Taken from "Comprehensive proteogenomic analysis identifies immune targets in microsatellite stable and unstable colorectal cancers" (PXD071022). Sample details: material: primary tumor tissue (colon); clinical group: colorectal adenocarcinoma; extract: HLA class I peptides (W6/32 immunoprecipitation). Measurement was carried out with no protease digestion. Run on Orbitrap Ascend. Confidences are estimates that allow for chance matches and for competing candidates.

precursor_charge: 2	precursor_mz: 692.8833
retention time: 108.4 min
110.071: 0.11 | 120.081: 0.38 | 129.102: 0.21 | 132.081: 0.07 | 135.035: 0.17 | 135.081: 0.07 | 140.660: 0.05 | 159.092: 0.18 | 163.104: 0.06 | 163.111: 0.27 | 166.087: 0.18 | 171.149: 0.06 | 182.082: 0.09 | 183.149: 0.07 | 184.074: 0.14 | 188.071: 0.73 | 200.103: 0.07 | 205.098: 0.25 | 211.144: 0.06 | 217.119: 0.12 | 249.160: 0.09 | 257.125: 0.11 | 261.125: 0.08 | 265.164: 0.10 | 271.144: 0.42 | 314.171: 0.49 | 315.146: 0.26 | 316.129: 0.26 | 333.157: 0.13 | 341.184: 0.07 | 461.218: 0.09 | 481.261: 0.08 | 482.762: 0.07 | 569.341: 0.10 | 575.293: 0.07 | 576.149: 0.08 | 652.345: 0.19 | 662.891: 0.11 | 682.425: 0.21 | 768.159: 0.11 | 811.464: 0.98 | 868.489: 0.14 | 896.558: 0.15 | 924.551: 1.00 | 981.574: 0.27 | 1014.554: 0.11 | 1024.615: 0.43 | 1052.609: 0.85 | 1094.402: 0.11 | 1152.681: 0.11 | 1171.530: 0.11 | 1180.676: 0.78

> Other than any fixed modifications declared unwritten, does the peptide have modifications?
No, none to report.

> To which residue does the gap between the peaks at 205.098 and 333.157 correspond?
Measured gap 128.059 versus residue mass 128.059: a match to glutamine (Q).

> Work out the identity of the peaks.
205.098 -> y1, 333.157 -> y2, 461.218 -> y4, 569.341 -> b5, 682.425 -> b6, 811.464 -> b7, 924.551 -> b8, 981.574 -> b9, 1052.609 -> b10, 1180.676 -> b11, 315.146 -> y2-H2O, 316.129 -> y2-NH3, 896.558 -> a8, 1024.615 -> a10, 1152.681 -> a11, 200.103 -> int. AQ, 257.125 -> int. GAQ, 159.092 -> W immonium

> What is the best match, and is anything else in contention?
  LARDILEIGAQW (prob. 0.99)

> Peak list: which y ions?
y1, y2 and y4.

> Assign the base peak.
Ion: b8. m/z: 924.551. Corresponds to the first 8 residues (LARDILEI), charge 1+.